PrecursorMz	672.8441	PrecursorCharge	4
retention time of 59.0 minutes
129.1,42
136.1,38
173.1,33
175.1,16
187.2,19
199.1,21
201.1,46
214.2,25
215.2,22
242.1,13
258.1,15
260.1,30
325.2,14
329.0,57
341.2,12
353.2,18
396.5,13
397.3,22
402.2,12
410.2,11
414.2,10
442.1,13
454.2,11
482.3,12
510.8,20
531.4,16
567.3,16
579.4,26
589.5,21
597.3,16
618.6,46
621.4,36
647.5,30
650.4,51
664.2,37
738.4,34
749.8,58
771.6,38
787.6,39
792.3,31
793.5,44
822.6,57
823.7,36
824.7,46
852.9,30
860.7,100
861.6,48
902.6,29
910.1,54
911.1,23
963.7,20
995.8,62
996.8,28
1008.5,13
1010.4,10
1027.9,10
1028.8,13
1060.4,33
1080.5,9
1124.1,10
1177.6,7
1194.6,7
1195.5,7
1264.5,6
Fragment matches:
ion	m/z
y1 +R	175.1
y3 +KV	402.2
y4 +E	531.4
y12²⁺	738.4
y14²⁺ +DE	860.7
y15²⁺ +V	910.1
y17²⁺ +GN	995.8
y17³⁺	664.2
y18²⁺ +E	1060.4
y20²⁺ +GA	1124.1
y20³⁺	749.8
y21³⁺ +L	787.6
b2 +AE	201.1
b3 +Q	329.0
b4 +L	442.1
b5-NH3	482.3
b12-H2O	1195.5
a2	173.1
a4	414.2
Plausible peptides:
1. AEQLGAEGNVDESQKILM[+15.9949]EVEKVR - 99%
Precursor mass error: +1.4 ppm
Bonds covered: 11 of 23
Protein match: Putative RNA-binding protein Luc7-like 1 (Luc7l, Q9CYI4)
Position in protein: 140-163
Measured neutral mass: 2687.347 Da
Order not fixed by the main ion series: A1-E2, G5-A6, G8-N9, D11-E12, S13-V20, K22-V23

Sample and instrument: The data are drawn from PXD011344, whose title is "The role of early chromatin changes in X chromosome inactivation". Organism(s): Mus musculus. Conditions of this sample: strain: TX1072 female embryonic stem cell line or derived clone; material: embryonic stem cell nuclear extract; extract: anti-FLAG immunoprecipitation, on-bead digest. The protein sample was treated with trypsin for digestion. Instrument: Orbitrap Fusion (fragmentation by HCD). The fragment scans are low resolution (about ±0.5 m/z).